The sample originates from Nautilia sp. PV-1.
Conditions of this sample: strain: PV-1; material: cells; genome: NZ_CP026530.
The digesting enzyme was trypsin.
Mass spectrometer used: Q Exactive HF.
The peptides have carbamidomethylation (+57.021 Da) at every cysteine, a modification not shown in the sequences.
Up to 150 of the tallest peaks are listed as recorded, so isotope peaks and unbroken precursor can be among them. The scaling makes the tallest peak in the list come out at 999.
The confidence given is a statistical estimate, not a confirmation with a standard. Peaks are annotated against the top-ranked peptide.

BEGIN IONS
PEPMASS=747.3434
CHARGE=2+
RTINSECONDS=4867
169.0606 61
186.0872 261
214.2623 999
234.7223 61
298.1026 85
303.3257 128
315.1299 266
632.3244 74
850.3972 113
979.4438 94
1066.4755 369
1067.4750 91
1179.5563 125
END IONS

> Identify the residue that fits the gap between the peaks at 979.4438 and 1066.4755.
The separation is 87.0317, consistent with serine (S) at residue mass 87.0320.

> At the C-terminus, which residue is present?
Lysine, i.e. K.

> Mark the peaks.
[(169.0606, "b2-NH3"), (186.0872, "b2"), (298.1026, "b3-NH3"), (315.1299, "b3"), (632.3244, "y5"), (850.3972, "y7"), (979.4438, "y8"), (1066.4755, "y9"), (1067.4750, "y9 iso1"), (1179.5563, "y10")]

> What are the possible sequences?
ANELSESMNEIEK
Certainty: very strong

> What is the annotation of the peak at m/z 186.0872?
What appears at m/z 186.0872 is b2, namely the first 2 residues (AN), charge 1+.